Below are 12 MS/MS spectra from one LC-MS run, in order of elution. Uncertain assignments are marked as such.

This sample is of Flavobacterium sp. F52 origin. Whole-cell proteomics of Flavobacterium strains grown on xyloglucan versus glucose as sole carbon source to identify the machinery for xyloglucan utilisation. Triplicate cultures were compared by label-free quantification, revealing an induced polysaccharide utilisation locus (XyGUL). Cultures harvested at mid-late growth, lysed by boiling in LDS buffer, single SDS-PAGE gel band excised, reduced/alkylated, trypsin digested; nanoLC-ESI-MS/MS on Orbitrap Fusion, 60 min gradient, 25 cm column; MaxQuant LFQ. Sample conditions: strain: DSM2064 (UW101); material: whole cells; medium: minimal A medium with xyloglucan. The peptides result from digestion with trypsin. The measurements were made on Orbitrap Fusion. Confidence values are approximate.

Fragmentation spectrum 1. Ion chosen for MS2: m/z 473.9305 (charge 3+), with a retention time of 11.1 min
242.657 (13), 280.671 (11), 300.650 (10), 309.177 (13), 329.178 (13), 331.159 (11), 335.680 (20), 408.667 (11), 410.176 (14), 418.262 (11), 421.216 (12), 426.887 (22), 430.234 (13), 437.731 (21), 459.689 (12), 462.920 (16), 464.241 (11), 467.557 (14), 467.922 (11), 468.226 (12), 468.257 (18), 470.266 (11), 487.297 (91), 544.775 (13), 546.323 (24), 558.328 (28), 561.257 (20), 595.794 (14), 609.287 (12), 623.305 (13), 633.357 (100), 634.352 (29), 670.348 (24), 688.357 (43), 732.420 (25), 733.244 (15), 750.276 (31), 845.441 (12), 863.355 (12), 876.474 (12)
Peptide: KKDATGSVSQISAK
Confidence: 90%
Ion assignments:
329.178  internal-SQI
331.159  internal-GSVS
335.680  b7-H2O++
418.262  y4
430.234  y9-NH3++
437.731  b9++
467.922  parent-H2O+++
468.257  parent-NH3+++
546.323  y5
633.357  y6
670.348  b7-H2O
688.357  b7
732.420  y7
876.474  y9

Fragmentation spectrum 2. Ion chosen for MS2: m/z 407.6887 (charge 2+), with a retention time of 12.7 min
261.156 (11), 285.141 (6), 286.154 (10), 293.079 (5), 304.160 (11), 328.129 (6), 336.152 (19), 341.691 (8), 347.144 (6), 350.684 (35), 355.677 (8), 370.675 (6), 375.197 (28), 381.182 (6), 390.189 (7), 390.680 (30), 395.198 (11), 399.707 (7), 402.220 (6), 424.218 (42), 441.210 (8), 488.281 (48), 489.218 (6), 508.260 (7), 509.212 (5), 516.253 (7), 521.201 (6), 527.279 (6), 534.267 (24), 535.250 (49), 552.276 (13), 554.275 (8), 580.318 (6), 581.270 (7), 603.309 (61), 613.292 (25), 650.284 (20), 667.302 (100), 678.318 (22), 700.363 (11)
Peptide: FDQYGGK
Confidence: 99%
Ion assignments:
261.156  y3
424.218  y4
535.250  y5-NH3
552.276  y5
650.284  y6-NH3
667.302  y6

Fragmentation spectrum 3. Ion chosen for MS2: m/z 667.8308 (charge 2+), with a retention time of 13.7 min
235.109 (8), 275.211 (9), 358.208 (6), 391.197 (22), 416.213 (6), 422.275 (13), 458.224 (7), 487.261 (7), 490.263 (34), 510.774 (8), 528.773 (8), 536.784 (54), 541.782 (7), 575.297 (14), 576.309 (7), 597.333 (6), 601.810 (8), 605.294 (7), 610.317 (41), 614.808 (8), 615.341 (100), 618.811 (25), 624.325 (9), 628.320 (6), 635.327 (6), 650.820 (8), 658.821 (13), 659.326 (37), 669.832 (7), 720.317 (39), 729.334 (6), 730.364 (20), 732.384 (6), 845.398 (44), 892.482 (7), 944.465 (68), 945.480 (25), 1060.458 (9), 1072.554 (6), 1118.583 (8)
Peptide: DFKVDDPNEKK
Confidence: 99%
Ion assignments:
235.109  a2
275.211  y2
391.197  b3
458.224  internal-KVDD
490.263  b4
536.784  y9++
597.333  y5-H2O
601.810  y10-NH3++
605.294  b5
610.317  y10++
615.341  y5
658.821  parent-H2O++
659.326  parent-NH3++
720.317  b6
730.364  y6
845.398  y7
944.465  y8
1060.458  b9
1072.554  y9

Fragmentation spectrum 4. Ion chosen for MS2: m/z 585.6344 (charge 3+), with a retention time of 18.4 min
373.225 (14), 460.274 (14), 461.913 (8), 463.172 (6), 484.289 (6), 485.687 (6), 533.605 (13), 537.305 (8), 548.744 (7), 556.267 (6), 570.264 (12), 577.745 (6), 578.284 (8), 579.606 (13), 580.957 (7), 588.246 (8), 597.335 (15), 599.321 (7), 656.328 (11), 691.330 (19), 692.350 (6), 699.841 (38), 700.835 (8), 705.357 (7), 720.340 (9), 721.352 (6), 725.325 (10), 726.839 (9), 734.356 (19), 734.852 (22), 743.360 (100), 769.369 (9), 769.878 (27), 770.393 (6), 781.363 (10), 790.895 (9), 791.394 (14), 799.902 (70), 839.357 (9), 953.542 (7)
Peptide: GVLSSDDQEKVHLEAK
Confidence: 99%
Ion assignments:
460.274  y4
533.605  y14+++
597.335  y5
656.328  y11++
691.330  y12-NH3++
699.841  y12++
734.356  y13-H2O++
734.852  y13-NH3++
743.360  y13++
769.369  b14++
790.895  y14-H2O++
791.394  y14-NH3++
799.902  y14++
953.542  y8

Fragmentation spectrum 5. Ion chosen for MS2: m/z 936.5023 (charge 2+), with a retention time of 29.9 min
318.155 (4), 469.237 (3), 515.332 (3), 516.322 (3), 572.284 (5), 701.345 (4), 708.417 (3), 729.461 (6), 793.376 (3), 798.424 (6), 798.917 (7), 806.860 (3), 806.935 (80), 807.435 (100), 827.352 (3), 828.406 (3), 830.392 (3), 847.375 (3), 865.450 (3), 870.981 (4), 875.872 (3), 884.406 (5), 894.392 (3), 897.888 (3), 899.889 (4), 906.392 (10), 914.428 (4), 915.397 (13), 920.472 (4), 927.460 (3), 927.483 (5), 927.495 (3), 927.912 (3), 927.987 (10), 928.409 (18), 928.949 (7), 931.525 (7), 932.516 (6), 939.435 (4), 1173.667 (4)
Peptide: MKPNTQQLSDLTIQVR
Confidence: 90%
Ion assignments:
515.332  y4
572.284  b5
729.461  y6
798.424  y14-NH3++
806.935  y14++
807.435  y14++ iso1
828.406  b7
870.981  y15++
927.495  parent-H2O++
927.987  parent-NH3++
931.525  y8

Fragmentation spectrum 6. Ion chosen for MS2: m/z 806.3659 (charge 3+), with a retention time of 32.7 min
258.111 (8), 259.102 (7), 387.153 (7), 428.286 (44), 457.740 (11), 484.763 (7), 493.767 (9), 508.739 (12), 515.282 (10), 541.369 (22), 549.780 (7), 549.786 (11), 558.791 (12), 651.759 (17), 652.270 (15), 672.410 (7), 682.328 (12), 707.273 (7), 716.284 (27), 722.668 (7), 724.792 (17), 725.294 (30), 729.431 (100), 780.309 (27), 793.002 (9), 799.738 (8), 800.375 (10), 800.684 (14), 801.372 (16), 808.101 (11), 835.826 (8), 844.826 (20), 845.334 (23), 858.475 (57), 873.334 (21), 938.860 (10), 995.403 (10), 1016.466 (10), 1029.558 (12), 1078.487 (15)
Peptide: VYLEGHDDDEEEQEGMLPALK
Confidence: 90%
Ion assignments:
387.153  internal-EEQ
428.286  y4
484.763  y9-H2O++
493.767  y9++
541.369  y5
549.780  y10-NH3++
651.759  b11++
672.410  y6
707.273  b12-H2O++
716.284  b12++
729.431  y7
780.309  b13++
800.684  parent-NH3+++
835.826  b14-H2O++
844.826  b14++
845.334  b14++ iso1
858.475  y8
873.334  b15++
938.860  b16++
995.403  b17++

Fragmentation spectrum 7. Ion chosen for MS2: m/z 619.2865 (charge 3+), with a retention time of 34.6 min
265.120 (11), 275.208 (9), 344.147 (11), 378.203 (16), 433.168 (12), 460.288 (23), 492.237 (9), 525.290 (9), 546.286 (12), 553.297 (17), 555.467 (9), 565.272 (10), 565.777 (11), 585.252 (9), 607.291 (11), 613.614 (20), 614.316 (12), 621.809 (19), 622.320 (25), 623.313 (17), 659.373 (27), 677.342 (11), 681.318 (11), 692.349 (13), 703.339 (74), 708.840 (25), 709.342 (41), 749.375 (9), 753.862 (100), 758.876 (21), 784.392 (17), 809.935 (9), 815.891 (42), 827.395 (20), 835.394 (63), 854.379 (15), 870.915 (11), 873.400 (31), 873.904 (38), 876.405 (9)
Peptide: DAYTYLEYHFYDKK
Confidence: 99%
Ion assignments:
265.120  internal-YT
275.208  y2
378.203  internal-TYL
433.168  b4-H2O
492.237  y7-NH3++
553.297  y4
565.272  y8++
565.777  y8++ iso1
613.614  parent-NH3+++
621.809  y9++
703.339  y10++
753.862  y11++
835.394  y12++
870.915  y13++

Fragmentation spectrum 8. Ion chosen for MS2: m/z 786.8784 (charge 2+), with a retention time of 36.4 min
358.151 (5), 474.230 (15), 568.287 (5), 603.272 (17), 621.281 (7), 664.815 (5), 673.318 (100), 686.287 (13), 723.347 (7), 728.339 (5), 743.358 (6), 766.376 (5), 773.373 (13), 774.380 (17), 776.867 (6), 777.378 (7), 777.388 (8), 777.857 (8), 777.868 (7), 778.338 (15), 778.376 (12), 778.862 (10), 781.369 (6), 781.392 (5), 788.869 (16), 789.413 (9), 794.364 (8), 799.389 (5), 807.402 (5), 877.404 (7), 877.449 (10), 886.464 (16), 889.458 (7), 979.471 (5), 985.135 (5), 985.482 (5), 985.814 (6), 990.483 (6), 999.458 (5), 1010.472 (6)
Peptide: AGVPEELVEDEMVR
Confidence: 85%
Ion assignments:
664.815  y11-NH3++
673.318  y11++
777.868  parent-H2O++
778.338  y6
778.376  parent-NH3++
877.404  y7
990.483  y8
Likely also present: NDGWNVIGIEPSDR/2 at m/z 786.37, with y4 474.230, y5 603.272, b6 686.287, y8 886.464

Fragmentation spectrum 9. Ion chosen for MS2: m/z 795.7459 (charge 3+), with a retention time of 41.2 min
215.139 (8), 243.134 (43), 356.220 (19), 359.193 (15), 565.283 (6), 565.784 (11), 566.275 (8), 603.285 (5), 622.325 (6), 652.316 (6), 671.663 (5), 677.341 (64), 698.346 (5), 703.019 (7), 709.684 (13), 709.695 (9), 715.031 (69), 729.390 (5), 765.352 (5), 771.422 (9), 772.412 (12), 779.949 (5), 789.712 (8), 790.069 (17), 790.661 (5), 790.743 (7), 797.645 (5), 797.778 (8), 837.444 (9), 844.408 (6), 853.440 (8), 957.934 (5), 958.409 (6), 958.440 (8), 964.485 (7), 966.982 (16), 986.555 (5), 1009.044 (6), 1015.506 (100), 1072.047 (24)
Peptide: LELPNNYIWLHYTGNVVPDK
Confidence: 90%
Ion assignments:
215.139  a2
243.134  b2
356.220  b3
359.193  y3
565.283  y10++
677.341  y17+++
715.031  y18+++
771.422  y13++
790.069  parent-NH3+++
844.408  b7
964.485  b16++
966.982  y16++
1015.506  y17++
1072.047  y18++

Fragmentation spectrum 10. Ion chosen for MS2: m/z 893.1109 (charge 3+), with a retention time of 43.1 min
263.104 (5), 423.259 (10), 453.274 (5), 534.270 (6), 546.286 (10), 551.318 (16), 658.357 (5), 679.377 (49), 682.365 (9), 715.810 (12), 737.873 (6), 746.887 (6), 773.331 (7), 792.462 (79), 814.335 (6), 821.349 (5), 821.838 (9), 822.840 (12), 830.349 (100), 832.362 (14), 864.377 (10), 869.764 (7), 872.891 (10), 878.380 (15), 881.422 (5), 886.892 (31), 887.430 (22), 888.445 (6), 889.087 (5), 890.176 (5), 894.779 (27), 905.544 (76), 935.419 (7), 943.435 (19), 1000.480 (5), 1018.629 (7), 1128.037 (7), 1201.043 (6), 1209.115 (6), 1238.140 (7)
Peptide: MENYLHGLLDEDNDIIIQQYLK
Confidence: 90%
Ion assignments:
423.259  y3
453.274  y7++
551.318  y4
679.377  y5
715.810  b12++
737.873  y12-NH3++
792.462  y6
821.349  b14-H2O++
821.838  b14-NH3++
830.349  b14++
878.380  b15-NH3++
886.892  b15++
887.430  parent-NH3+++
905.544  y7
943.435  b16++
1018.629  y8
1128.037  b19++
1201.043  b20-NH3++
1209.115  y20++

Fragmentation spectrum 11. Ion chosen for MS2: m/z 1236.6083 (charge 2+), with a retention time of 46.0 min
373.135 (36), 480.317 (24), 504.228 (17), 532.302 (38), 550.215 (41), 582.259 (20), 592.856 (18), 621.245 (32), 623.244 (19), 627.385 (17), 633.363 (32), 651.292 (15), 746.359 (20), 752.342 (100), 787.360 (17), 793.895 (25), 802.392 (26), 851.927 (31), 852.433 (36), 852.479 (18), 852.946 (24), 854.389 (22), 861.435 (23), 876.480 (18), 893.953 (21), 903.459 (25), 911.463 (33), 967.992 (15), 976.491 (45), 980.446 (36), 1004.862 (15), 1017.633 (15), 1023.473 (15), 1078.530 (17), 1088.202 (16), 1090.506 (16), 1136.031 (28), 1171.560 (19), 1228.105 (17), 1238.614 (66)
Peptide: FVITATGGQTDQISTTVTFDADAI
Confidence: 60%
Ion assignments:
373.135  internal-DADA
504.228  y5
532.302  b5
633.363  b6
651.292  y6
752.342  y7
976.491  b10
1228.105  parent-NH3++

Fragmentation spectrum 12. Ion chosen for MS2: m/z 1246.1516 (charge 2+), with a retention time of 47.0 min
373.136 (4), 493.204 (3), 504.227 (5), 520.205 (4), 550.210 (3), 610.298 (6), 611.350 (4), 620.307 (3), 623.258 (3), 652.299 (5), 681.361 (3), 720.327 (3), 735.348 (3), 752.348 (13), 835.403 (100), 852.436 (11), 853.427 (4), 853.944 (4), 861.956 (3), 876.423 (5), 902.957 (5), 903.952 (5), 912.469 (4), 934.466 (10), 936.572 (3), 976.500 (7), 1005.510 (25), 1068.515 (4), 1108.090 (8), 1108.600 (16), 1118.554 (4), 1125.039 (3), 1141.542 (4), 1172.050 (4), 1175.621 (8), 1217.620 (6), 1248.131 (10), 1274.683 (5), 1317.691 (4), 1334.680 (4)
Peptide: EFPVFNAAELVVGIAVPGAGNYTR
Confidence: 90%
Ion assignments:
610.298  y5
620.307  b5
835.403  y8
876.423  b8
934.466  y9
1005.510  y10
1108.090  y22++
1108.600  y22++ iso1
1118.554  b10
1175.621  y12
1217.620  b11
1274.683  y13